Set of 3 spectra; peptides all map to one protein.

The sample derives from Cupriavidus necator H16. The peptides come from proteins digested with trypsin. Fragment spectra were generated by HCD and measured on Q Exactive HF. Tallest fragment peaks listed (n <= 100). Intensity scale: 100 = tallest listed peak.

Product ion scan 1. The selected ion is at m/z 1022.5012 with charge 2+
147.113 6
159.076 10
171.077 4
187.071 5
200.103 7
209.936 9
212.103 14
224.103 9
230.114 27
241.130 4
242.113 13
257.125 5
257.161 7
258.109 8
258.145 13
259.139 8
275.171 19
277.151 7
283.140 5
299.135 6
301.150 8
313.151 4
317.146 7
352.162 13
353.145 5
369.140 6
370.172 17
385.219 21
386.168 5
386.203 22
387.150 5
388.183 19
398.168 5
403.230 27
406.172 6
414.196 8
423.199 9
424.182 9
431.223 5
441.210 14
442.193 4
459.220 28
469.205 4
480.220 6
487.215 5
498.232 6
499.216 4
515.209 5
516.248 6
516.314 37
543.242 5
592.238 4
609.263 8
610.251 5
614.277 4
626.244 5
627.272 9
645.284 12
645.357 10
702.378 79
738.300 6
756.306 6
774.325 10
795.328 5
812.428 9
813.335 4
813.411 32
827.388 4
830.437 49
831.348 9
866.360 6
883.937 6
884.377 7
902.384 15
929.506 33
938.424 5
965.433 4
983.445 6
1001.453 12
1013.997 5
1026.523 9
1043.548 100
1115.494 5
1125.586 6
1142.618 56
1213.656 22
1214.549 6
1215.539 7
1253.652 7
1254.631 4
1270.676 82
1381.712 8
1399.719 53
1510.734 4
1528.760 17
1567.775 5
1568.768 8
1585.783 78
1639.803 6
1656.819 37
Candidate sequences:
1. ASTQAGEEGAVNVQGEIQQK [0.99]
Peaks accounted for:
147.113  y1+
159.076  b2+
187.071  internal GE
200.103  internal QA
212.103  internal TQ-H2O
230.114  internal TQ
242.113  b3-H2O+
257.125  internal QQ
257.161  y2-H2O+
258.109  internal AGE
258.145  y2-NH3+
275.171  y2+
283.140  internal TQA-H2O
299.135  internal STQ-H2O
301.150  internal TQA
317.146  internal STQ
370.172  b4-H2O+
385.219  y3-H2O+
386.168  internal QAGE
386.203  y3-NH3+
387.150  internal AGEE
388.183  b4+
403.230  y3+
414.196  internal VQGE
431.223  a5+
441.210  b5-H2O+
442.193  b5-NH3+
459.220  b5+
498.232  b6-H2O+
499.216  b6-NH3+
516.314  y4+
627.272  b7-H2O+
645.284  b7+
645.357  y5+
702.378  y6+
774.325  b8+
812.428  y7-H2O+
813.335  b9-H2O+
813.411  y7-NH3+
830.437  y7+
831.348  b9+
883.937  y17-H2O++
884.377  b10-H2O+
902.384  b10+
929.506  y8+
983.445  b11-H2O+
1001.453  b11+
1026.523  y9-NH3+
1043.548  y9+
1115.494  b12+
1125.586  y10-NH3+
1142.618  y10+
1213.656  y11+
1253.652  y12-NH3+
1270.676  y12+
1381.712  y13-H2O+
1399.719  y13+
1528.760  y14+
1567.775  y15-H2O+
1568.768  y15-NH3+
1585.783  y15+
1639.803  y16-NH3+
1656.819  y16+

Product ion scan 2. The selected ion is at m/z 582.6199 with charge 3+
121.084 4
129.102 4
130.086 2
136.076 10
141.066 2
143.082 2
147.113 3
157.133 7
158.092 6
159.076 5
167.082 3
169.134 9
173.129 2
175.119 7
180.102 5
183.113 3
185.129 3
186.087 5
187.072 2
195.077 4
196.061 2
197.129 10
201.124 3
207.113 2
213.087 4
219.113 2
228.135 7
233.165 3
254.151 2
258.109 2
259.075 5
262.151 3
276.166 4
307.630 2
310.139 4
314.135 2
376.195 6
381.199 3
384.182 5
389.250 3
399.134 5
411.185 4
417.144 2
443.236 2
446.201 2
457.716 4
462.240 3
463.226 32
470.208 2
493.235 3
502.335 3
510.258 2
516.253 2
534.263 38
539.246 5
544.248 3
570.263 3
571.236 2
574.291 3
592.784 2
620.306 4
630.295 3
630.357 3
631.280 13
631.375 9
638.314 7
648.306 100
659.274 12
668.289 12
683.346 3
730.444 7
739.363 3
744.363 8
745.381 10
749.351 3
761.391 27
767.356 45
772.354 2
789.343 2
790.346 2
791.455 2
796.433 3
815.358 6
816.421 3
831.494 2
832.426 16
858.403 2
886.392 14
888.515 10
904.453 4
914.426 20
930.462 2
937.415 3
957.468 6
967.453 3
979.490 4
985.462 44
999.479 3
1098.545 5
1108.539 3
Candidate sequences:
1. VPPDTQEFAINASNSR [0.98]
Peaks accounted for:
141.066  internal AS-H2O
157.133  internal AI-CO
158.092  y1-NH3+
159.076  internal AS
169.134  a2+
175.119  y1+
185.129  internal AI
186.087  internal NA
197.129  b2+
213.087  internal PD
219.113  internal FA
228.135  internal IN
258.109  internal QE
262.151  y2+
310.139  internal PPD
314.135  internal PDT
376.195  y3+
381.199  y7++
411.185  internal PPDT
446.201  y4-NH3+
463.226  y4+
510.258  b5+
516.253  y5-H2O+
534.263  y5+
539.246  internal PPDTQ
571.236  internal PDTQE
620.306  b6-H2O+
630.295  y6-H2O+
631.280  y6-NH3+
638.314  b6+
648.306  y6+
668.289  internal PPDTQE
739.363  a7+
744.363  y7-NH3+
749.351  b7-H2O+
761.391  y7+
767.356  b7+
832.426  y8+
914.426  b8+
957.468  a9+
967.453  b9-H2O+
979.490  y9+
985.462  b9+
1098.545  b10+
1108.539  y10+
Probably mixed in: AAISALTGENADQNAGIK (3+), giving b2+ 143.082, y1+ 147.113, y6+ 630.357, y7+ 745.381, y8+ 816.421, y9+ 930.462

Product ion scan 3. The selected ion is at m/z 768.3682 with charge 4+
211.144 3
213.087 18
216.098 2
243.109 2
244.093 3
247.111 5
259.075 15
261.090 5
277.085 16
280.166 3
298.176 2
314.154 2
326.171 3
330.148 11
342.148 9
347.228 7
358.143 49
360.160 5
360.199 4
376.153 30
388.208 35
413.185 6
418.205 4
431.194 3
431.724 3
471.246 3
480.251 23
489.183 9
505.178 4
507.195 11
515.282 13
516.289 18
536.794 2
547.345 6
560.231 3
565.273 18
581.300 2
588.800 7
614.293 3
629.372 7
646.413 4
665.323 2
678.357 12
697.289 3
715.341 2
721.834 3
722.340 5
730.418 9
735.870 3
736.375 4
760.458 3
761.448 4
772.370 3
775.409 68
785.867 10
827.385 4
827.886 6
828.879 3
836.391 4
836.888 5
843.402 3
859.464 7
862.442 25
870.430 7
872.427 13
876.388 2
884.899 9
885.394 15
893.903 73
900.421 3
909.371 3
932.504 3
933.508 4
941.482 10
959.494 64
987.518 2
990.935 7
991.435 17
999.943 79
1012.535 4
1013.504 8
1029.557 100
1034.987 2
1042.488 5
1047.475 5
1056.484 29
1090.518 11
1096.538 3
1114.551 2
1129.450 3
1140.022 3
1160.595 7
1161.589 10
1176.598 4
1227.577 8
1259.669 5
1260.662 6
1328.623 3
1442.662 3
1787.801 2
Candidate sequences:
1. NEVERIEGYHTNQTDPDLPSPLFNER [0.99]
Peaks accounted for:
211.144  internal LP
213.087  internal DP
216.098  a2+
243.109  internal NQ
244.093  b2+
280.166  internal LPS-H2O
298.176  internal LPS
326.171  internal PDL
388.208  y6++
418.205  y3+
431.724  y7++
471.246  y8-H2O++
480.251  y8++
536.794  y9++
565.273  y4+
614.293  b10++
678.357  y5+
715.341  y18+++
721.834  b12++
722.340  b12++ 13C
775.409  y6+
785.867  b13++
827.385  b14-H2O++
827.886  b14-H2O++ 13C
836.391  b14++
836.888  b14++ 13C
862.442  y7+
870.430  b7+
884.899  b15-H2O++
885.394  b15-NH3++
893.903  b15++
941.482  y8-H2O+
959.494  y8+
990.935  b17-H2O++
991.435  b17-NH3++
999.943  b17++
1047.475  b18-H2O++
1056.484  b18++
1090.518  b9+
1140.022  b20-NH3++
1227.577  b10+
1328.623  b11+
1442.662  b12+
Probably mixed in: EM(ox)VMPGDNVSITVK (2+), giving b2+ 277.085, y3+ 347.228, b3+ 376.153, b4+ 507.195, y5+ 547.345, y6+ 646.413, y7+ 760.458, y9+ 932.504, y10+ 1029.557, y11+ 1160.595, y12+ 1259.669

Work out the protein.
Fructose-1,6-bisphosphatase class 1 3 (fbp3, P19912).

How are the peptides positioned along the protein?
ASTQAGEEGAVNVQGEIQQK (57-76), VPPDTQEFAINASNSR (208-223), NEVERIEGYHTNQTDPDLPSPLFNER (332-357).

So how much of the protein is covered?
The coverage comes to 62 of 364 residues, or 17%.